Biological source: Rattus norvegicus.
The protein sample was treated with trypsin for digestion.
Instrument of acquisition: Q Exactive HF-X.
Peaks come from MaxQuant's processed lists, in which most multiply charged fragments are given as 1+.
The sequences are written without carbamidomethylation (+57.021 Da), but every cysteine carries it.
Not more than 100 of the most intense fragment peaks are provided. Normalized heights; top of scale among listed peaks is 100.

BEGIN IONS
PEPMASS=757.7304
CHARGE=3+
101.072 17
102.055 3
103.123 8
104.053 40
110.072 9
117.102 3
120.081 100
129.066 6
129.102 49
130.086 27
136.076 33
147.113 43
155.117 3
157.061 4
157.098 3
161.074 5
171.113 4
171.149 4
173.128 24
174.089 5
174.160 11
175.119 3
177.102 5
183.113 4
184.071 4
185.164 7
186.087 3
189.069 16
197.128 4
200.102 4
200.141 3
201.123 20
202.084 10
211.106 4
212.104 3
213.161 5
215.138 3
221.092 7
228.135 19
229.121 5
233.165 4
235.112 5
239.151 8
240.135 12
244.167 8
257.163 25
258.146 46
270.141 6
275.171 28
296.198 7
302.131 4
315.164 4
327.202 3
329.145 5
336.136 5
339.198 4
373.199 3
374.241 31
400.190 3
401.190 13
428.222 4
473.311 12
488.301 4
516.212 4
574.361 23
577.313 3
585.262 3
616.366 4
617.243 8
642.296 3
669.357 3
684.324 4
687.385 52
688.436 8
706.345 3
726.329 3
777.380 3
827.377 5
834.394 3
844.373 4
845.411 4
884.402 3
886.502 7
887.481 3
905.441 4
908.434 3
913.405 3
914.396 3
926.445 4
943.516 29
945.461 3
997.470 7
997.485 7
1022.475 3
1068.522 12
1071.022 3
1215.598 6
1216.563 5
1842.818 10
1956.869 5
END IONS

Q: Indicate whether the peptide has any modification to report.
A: None.

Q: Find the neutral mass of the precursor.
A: 2270.169 Da, obtained as 3 × (m/z − 1.00728).

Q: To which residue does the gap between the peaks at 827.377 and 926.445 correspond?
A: gap=99.068; residue=valine (V); residue mass=99.068

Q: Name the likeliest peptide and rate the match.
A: YGAAEPHTVAAFLGGAAAQEVIK [firm, 99%]

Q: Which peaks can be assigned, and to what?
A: 101.072 is Q immonium, 102.055 is E immonium, 110.072 is H immonium, 120.081 is F immonium, 129.102 is y1-H2O, 130.086 is y1-NH3, 136.076 is Y immonium, 147.113 is y1, 186.087 is int(GGA), 200.102 is int(GAA), 221.092 is b2, 228.135 is int(LGG), 329.145 is int(AQE), 488.301 is y4, 577.313 is int(PHTVAA), 616.366 is y5, 726.329 is b7, 827.377 is b8, 886.502 is y9, 908.434 is b9-H2O, 926.445 is b9, 943.516 is y10, 997.470 is b10, 997.485 is b21-H2O^2, 1068.522 is b11, 1215.598 is b12

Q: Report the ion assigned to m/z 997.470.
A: Ion b10 is the peak at m/z 997.470: the first 10 residues (YGAAEPHTVA), charge 1+.

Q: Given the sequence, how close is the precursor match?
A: The expected m/z is 757.7305, making the error -0.1 ppm.